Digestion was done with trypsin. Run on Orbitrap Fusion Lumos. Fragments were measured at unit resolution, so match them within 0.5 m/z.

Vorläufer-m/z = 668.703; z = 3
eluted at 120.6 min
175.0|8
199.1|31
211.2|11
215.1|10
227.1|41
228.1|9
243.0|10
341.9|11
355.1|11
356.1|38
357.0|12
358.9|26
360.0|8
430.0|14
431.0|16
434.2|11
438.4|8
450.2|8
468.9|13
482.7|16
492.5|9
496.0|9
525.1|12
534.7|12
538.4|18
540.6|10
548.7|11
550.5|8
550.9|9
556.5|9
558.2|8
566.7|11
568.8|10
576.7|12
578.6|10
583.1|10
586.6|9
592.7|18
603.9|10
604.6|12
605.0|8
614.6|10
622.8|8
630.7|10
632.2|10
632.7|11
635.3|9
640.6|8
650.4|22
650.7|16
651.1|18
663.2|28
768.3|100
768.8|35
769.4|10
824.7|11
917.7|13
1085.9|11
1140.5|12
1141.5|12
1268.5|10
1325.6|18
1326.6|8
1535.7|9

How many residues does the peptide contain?
Residues: 17.

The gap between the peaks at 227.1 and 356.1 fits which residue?
They sit 129.0 apart, and that matches glutamate (E) (residue mass 129.0).

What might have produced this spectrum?
LLEIPLGQGINQYDFKR - confident, 99%

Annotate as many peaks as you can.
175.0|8 y1
199.1|31 a2
211.2|11 ?
215.1|10 ?
227.1|41 b2
228.1|9 ?
243.0|10 ?
341.9|11 ?
355.1|11 ?
356.1|38 b3
357.0|12 b3 13C
358.9|26 ?
360.0|8 ?
430.0|14 ?
431.0|16 ?
434.2|11 ?
438.4|8 ?
450.2|8 y3
468.9|13 ?
482.7|16 ?
492.5|9 ?
496.0|9 ?
525.1|12 ?
534.7|12 ?
538.4|18 ?
540.6|10 ?
548.7|11 ?
550.5|8 y14+++
550.9|9 ?
556.5|9 ?
558.2|8 ?
566.7|11 ?
568.8|10 ?
576.7|12 ?
578.6|10 ?
583.1|10 ?
586.6|9 ?
592.7|18 ?
603.9|10 ?
604.6|12 ?
605.0|8 ?
614.6|10 ?
622.8|8 ?
630.7|10 ?
632.2|10 ?
632.7|11 ?
635.3|9 y10++
640.6|8 ?
650.4|22 ?
650.7|16 ?
651.1|18 ?
663.2|28 ?
768.3|100 y13++
768.8|35 ?
769.4|10 ?
824.7|11 y14++
917.7|13 ?
1085.9|11 ?
1140.5|12 y9
1141.5|12 ?
1268.5|10 y10
1325.6|18 y11
1326.6|8 y11 13C
1535.7|9 y13

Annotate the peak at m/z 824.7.
m/z 824.7 is due to y14++, that is, the last 14 residues (IPLGQGINQYDFKR), charge 2+.

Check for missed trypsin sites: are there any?
1: after K16.

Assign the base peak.
m/z 768.3 is y13++: the last 13 residues (PLGQGINQYDFKR), charge 2+.

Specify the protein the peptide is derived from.
Bifunctional purine biosynthesis protein PurH (purH, Q0KEC0), residues 360 to 376.